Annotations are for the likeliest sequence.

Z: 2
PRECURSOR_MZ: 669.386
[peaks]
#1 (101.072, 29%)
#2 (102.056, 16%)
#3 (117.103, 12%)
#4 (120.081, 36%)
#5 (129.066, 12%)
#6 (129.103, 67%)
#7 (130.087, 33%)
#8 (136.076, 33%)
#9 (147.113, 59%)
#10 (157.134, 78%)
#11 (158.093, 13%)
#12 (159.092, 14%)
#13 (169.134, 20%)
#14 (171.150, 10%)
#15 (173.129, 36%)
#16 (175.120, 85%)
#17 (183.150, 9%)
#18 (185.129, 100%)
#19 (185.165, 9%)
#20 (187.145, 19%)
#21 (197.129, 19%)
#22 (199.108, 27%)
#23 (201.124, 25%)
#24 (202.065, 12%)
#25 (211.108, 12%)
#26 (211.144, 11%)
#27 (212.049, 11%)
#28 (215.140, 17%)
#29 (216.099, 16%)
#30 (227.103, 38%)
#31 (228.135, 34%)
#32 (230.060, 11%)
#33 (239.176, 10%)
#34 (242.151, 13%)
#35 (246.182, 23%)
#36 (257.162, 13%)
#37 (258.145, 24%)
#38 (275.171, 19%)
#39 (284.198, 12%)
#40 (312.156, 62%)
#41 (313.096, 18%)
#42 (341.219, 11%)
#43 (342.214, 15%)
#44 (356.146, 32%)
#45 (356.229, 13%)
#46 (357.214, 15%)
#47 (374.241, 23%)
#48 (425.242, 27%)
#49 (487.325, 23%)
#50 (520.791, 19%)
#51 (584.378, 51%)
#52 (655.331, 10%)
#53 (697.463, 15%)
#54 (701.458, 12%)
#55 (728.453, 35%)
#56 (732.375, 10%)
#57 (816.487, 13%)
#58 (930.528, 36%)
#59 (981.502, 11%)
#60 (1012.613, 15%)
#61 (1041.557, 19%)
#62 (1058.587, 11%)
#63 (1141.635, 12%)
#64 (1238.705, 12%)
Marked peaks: y1 (147.113) | y2 (275.171) | y3 (374.241) | y4 (487.325) | y5 (584.378) | y6 (697.463) | y9 (1012.613) | y11 (1238.705) | b2 (197.129) | y1-H2O (129.103) | y1-NH3 (130.087) | y2-H2O (257.162) | y2-NH3 (258.145) | y3-H2O (356.229) | y3-NH3 (357.214) | a2 (169.134) | LVQ internal (341.219) | PEE internal (356.146) | PEESVL internal (655.331) | imm(Q) (101.072) | imm(E) (102.056)
Leading candidate: VPEESVLPLVQK (99%)
Mods: none | Share of listed intensity explained: 33% | Cleavages seen: 9 of 11 | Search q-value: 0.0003 | Species: Homo sapiens | Residues whose order the peaks leave open: E4-V6

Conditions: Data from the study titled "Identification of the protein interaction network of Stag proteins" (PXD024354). The sample material stems from Homo sapiens. Conditions of this sample: strain: HCT116 RAD21-mAID-mClover OsTIR1; material: chromatin-bound protein immunoprecipitate. Cleavage enzyme: trypsin. The instrument used was Q Exactive. Peaks come from MaxQuant's processed lists, in which most multiply charged fragments are given as 1+.